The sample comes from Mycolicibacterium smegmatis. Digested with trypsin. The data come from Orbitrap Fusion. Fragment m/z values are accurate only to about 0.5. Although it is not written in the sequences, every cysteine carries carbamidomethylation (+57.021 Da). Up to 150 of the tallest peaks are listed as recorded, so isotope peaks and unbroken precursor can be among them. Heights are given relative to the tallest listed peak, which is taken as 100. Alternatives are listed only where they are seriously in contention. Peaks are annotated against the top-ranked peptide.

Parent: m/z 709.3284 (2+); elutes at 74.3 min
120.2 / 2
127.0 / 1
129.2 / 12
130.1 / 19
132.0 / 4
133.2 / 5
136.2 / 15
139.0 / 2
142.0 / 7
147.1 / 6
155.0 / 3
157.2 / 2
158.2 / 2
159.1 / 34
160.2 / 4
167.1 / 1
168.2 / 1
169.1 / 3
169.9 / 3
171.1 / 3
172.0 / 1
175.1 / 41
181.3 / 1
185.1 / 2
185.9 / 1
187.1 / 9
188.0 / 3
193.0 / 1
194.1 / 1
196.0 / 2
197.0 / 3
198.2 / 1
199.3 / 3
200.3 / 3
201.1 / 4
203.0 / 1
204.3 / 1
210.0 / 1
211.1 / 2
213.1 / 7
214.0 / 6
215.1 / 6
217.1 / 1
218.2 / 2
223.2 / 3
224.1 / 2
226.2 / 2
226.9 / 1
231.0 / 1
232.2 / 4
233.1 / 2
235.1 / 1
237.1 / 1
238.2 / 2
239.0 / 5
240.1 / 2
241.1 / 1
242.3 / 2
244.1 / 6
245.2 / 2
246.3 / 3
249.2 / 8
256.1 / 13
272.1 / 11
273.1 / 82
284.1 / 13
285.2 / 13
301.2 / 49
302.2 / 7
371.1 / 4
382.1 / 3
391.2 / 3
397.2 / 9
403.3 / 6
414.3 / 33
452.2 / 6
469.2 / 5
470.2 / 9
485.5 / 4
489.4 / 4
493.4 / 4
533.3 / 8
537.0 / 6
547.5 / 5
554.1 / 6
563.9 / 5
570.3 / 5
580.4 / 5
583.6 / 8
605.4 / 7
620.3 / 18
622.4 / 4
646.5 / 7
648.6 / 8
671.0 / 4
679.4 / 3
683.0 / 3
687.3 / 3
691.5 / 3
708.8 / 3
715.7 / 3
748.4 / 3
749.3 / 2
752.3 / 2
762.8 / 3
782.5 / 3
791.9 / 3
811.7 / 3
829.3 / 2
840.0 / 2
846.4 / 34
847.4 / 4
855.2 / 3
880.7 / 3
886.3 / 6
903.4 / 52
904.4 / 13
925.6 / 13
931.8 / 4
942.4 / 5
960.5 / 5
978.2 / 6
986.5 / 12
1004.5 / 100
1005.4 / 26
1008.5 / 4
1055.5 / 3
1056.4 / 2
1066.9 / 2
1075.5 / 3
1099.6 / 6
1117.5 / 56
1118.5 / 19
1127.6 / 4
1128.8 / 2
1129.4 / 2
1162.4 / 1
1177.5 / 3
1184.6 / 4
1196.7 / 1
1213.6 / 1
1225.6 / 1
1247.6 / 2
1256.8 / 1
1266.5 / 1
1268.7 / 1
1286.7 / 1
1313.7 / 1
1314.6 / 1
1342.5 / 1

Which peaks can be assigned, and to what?
y1 +R: 175.1
y4 +GWD: 533.3
y5 +S: 620.3
y7 +PE: 846.4
y8 +G: 903.4
y9 +T: 1004.5
y10 +L: 1117.5
b2 +NW: 301.2
b3 +L: 414.3
b9: 942.4
y1-NH3: 158.2
y2-H2O: 272.1
y9-H2O: 986.5
y10-H2O: 1099.6
b2-NH3: 284.1
b3-NH3: 397.2
a2: 273.1
immonium W: 159.1
y7 13C: 847.4
y8 13C: 904.4
y9 13C: 1005.4
y10 13C: 1118.5

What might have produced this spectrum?
NWLTGPESGWDR (99%)

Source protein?
Phosphoribosylaminoimidazole-succinocarboxamide synthase (purC, A0R4I0), residues 249 to 260.

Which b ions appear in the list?
b2, b3 and b9.

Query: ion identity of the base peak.
m/z 1004.5 is labelled y9, which refers to the last 9 residues (TGPESGWDR), charge 1+.

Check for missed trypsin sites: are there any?
None were missed.